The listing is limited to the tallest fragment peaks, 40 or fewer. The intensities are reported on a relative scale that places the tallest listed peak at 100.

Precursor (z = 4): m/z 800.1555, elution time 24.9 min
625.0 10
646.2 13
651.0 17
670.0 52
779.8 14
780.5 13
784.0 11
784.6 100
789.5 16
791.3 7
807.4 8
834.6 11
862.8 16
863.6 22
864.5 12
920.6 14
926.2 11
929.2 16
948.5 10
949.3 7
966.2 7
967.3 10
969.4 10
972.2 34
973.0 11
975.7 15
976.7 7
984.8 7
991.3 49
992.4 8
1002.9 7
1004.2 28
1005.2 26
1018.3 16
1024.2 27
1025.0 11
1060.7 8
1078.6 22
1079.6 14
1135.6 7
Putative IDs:
* (+57.02)-KVADALTNAVAHVDDM(+15.99)PNALSALSDLHAHK (prob. 0.35)
* KVADALTNAVAH(+57.02)VDDM(+15.99)PNALSALSDLHAHK (prob. 0.15)
* KVAD(+57.02)ALTNAVAHVDDM(+15.99)PNALSALSDLHAHK (prob. 0.05)
The doubt is over which residue is modified.
Measured neutral mass: 3196.593 Da
Peak annotations for the leading candidate: 670.0 -> b19+++ | 991.3 -> y9+ | 972.2 -> y28+++ or b28+++ | 1004.2 -> b19++ | 1078.6 -> y10+ | 651.0 -> y18+++ | 862.8 -> b16++ | 789.5 -> b15++ | 975.7 -> y18++ | 920.6 -> y8+ | 780.5 -> b15-H2O++ | 646.2 -> b18+++ | 926.2 -> y17++ | 625.0 -> b12++ | 948.5 -> y27+++ or b27+++ | 1060.7 -> b20++ | 992.4 -> y9+ isotope | 807.4 -> y7+

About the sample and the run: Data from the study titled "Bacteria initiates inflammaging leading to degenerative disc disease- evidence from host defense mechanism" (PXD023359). The sample material stems from Homo sapiens. Conditions of this sample: clinical group: degenerated disc. Proteins were cut into peptides with trypsin. MS instrument: LTQ Orbitrap Velos | fragmentation: CID. Low-resolution MS/MS; allow 0.5 m/z on fragment masses.